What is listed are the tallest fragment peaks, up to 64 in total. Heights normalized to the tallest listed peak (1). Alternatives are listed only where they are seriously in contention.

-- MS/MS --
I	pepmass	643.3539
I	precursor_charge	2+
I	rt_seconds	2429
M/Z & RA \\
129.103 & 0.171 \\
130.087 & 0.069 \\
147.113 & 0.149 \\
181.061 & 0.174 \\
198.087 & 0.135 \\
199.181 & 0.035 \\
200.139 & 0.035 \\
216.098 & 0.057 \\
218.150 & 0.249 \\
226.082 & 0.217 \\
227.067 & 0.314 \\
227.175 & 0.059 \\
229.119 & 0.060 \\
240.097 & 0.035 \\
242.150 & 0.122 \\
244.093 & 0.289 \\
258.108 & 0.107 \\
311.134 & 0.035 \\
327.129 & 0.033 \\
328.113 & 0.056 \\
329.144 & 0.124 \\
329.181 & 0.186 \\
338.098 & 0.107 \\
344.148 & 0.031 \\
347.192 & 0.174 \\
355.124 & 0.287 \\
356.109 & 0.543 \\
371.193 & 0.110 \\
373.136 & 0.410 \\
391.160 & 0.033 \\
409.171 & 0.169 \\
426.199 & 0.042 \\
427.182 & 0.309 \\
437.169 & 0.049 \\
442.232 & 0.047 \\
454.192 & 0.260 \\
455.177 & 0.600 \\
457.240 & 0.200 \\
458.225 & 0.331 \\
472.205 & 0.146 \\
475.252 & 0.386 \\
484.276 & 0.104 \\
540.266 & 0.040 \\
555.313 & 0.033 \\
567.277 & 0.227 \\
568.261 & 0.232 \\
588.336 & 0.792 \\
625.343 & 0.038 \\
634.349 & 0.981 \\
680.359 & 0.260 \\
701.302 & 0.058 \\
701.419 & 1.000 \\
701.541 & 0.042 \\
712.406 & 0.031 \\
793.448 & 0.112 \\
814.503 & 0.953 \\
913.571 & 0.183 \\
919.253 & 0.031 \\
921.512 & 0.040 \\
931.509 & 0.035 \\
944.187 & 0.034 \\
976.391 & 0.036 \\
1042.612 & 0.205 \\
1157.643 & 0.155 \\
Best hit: QDEVLLIQEAK
Assignment confidence: 0.99
Modifications: none; Chemical formula: C56H96N14O20; Error: +0.6 ppm; Share of listed intensity explained: 88%; Backbone bonds with an ion: 10 of 10; Order not shown by the fragments: none
Identified fragments:
mz,ion
147.113,y1
218.150,y2
347.192,y3
475.252,y4
588.336,y5
701.419,y6
814.503,y7
913.571,y8
1042.612,y9
1157.643,y10
244.093,b2
373.136,b3
472.205,b4
129.103,y1-H2O
130.087,y1-NH3
200.139,y2-H2O
329.181,y3-H2O
457.240,y4-H2O
458.225,y4-NH3
226.082,b2-H2O
227.067,b2-NH3
355.124,b3-H2O
356.109,b3-NH3
454.192,b4-H2O
455.177,b4-NH3
567.277,b5-H2O
568.261,b5-NH3
680.359,b6-H2O
793.448,b7-H2O
921.512,b8-H2O
216.098,a2
634.349,precursor-H2O++
199.181,internal LL-CO
227.175,internal LL
229.119,internal EV
240.097,internal QE-H2O
242.150,internal IQ
258.108,internal QE
311.134,internal QEA-H2O
329.144,internal QEA
344.148,internal DEV
371.193,internal IQE
442.232,internal IQEA
484.276,internal LIQE

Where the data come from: The sample material stems from Homo sapiens. Fragmentation: HCD.